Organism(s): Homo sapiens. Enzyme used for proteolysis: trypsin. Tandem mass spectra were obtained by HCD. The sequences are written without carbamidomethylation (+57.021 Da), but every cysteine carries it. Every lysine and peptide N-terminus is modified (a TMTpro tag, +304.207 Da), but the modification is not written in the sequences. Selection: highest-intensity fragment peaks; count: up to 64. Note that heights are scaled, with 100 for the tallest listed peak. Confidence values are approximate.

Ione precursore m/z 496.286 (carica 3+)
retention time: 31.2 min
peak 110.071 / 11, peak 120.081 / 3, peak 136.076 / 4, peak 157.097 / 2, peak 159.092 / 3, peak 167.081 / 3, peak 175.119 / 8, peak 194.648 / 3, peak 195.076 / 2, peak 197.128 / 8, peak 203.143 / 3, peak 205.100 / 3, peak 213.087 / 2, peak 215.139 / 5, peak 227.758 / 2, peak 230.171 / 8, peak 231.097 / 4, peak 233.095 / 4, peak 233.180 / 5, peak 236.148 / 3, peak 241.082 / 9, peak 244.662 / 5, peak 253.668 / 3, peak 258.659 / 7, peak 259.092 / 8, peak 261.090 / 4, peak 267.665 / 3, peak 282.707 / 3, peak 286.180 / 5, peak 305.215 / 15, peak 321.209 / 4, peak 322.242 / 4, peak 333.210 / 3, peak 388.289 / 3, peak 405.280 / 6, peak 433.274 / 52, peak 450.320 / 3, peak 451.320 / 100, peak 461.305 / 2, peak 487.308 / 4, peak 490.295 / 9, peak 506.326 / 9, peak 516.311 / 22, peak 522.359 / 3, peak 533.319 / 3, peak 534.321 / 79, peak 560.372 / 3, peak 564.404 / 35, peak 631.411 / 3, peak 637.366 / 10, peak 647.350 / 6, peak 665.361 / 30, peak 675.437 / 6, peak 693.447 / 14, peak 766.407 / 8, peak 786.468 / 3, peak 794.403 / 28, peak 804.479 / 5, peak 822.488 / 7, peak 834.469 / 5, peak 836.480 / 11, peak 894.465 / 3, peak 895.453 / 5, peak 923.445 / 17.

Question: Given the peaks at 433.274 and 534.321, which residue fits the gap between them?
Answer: The gap equals 101.047 and corresponds to threonine (T), which has a residue mass of 101.048.

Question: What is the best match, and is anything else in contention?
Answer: QTMEELK
Estimated confidence: 99%
Next best: nothing close

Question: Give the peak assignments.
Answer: y_1 451.320; y_2 564.404; y_2^2 282.707; y_3 693.447; y_4 822.488; b_1 433.274; b_2 534.321; b_3 665.361; b_4 794.403; b_5 923.445; y_3-H2O 675.437; y_4-H2O 804.479; b_2-H2O 516.311; b_3-H2O 647.350; a_1 405.280; a_2 506.326; a_3 637.366; a_4 766.407; a_5 895.453; internal TM-CO 205.100; internal EE-CO 231.097; internal TM 233.095; internal EE-H2O 241.082; internal EE 259.092; internal ME 261.090; whole tag 305.215

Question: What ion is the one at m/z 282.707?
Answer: It is y_2^2 at m/z 282.707: the last 2 residues (LK), charge 2+.